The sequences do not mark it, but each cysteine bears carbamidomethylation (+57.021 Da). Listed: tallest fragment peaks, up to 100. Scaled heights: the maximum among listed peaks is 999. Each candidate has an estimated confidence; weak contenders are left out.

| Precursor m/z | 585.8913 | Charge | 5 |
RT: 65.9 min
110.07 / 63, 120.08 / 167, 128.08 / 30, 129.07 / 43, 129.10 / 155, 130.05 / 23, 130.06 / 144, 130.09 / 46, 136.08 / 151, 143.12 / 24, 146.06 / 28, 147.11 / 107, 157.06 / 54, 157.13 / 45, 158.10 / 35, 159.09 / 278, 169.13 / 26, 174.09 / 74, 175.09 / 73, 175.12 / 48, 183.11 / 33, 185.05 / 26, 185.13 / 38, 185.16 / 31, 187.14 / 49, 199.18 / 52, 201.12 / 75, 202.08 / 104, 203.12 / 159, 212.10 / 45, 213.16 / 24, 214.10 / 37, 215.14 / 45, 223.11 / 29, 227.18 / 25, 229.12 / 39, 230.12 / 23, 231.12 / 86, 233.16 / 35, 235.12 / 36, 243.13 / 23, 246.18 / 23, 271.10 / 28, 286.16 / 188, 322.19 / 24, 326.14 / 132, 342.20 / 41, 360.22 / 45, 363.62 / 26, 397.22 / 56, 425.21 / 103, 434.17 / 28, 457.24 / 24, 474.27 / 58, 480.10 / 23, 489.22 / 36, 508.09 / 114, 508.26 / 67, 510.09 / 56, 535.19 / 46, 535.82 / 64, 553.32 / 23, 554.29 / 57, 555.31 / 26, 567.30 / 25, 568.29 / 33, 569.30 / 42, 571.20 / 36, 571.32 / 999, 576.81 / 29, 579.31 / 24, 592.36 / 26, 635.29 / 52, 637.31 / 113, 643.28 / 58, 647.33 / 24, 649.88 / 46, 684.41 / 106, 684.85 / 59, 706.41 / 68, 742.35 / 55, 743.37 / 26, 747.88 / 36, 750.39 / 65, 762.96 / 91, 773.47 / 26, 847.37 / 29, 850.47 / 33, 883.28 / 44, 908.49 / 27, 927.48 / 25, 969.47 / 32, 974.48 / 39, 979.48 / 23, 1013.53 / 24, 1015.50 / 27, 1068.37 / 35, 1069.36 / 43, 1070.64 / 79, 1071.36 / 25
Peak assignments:
159.09 immonium W
120.08 immonium F
637.31 y4
175.09 b3(2+)
508.26 y3
750.39 y5
110.07 immonium H
635.29 b6
175.12 y1
974.48 y15(2+)
489.22 b5-H2O
235.12 b2
847.37 b8-H2O
1015.50 b18-H2O(2+)
322.19 y2
979.48 y7
Suggested sequence: HPNGTQETILLNHTFNETQIEWFR
Est. probability: 90%
Competing matches: none found

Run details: Organisms in this study: Homo sapiens and Mus musculus. Proteolysis was carried out with trypsin. Fragmentation | HCD.